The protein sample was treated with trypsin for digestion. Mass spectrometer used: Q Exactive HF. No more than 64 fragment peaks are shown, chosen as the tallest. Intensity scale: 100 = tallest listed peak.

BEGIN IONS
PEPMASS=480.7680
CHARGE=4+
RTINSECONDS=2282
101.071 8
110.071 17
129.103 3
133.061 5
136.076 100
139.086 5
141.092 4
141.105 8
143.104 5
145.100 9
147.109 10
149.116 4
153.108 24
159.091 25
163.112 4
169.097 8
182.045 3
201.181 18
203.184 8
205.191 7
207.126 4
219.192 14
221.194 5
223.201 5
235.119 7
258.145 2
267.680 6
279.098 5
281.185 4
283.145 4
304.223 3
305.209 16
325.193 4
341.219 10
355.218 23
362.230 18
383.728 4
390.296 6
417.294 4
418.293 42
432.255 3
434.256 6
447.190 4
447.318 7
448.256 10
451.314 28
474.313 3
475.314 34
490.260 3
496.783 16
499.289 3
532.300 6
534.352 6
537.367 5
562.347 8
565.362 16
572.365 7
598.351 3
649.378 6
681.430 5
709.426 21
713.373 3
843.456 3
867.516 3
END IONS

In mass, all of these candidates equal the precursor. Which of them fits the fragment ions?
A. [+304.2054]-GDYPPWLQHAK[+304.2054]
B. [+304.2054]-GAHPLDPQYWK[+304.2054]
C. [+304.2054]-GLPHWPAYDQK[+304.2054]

Option C: [+304.2054]-GLPHWPAYDQK[+304.2054].

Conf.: 0.99
Matched peaks: 101.071: immonium Q, 110.071: immonium H, 136.076: immonium Y, 159.091: immonium W, 169.097: int. PA, 235.119: int. PH, 279.098: int. YD, 305.209: intact tag, 355.218: b4(2+), 362.230: b1, 447.318: a2, 448.256: b5(2+), 451.314: y1, 475.314: b2, 496.783: b6(2+), 532.300: b7(2+), 562.347: y2-NH3, 572.365: b3, 681.430: a4, 709.426: b4